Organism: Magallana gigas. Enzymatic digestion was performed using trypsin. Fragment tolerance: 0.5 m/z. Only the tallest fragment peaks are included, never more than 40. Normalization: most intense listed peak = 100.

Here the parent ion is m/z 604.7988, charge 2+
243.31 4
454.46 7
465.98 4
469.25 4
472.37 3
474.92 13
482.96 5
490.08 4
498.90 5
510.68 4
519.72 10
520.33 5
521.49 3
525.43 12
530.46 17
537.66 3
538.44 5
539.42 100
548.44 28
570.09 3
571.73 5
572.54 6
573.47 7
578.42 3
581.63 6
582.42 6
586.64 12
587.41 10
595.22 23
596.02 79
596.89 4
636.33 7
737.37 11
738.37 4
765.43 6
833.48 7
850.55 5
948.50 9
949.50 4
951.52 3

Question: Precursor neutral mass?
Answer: 1207.583 Da, found by subtracting 1.00728 from the m/z and multiplying the difference by 2.

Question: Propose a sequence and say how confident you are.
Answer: IGSTLHSHDEL
Assignment confidence: confident
Runners-up: -

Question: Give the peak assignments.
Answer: 737.37 y6, 850.55 y7, 951.52 y8, 519.72 y9(2+), 548.44 y10(2+), 472.37 b5, 833.48 b8, 948.50 b9, 474.92 b9(2+), 243.31 y2-H2O, 582.42 y5-H2O, 454.46 b5-H2O, 530.46 b10-H2O(2+), 539.42 b10(2+) or y10-H2O(2+), 596.02 precursor-H2O(2+), 738.37 y6+i, 949.50 b9+i

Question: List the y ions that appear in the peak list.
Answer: y6, y7, y8, y9 and y10.

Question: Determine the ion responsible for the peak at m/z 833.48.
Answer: The m/z 833.48 peak is b8, meaning the first 8 residues (IGSTLHSH), charge 1+.

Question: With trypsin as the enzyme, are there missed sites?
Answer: No site was missed.